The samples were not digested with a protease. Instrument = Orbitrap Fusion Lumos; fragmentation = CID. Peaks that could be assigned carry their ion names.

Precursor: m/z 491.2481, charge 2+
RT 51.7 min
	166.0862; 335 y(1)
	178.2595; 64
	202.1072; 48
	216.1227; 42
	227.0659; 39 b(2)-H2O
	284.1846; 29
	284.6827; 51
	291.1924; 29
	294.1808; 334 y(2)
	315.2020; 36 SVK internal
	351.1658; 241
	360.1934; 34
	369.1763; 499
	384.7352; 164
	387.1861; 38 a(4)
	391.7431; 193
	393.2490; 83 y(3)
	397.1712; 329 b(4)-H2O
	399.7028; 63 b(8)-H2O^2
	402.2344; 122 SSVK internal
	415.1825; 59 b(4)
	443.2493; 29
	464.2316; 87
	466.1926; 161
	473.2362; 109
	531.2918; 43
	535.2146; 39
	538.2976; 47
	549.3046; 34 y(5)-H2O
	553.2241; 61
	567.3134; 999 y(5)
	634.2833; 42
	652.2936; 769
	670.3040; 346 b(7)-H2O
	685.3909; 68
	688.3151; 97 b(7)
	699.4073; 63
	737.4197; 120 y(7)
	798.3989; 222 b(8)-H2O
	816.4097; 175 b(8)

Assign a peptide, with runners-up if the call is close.
EDGISSVKF
Chance of being right: 99%

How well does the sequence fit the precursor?
Theory gives m/z 491.2480; the error is then +0.2 ppm.

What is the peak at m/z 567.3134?
The peak at m/z 567.3134 is the ion y(5), which here means the last 5 residues (SSVKF), charge 1+.

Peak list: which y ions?
y1, y2, y3, y5 and y7.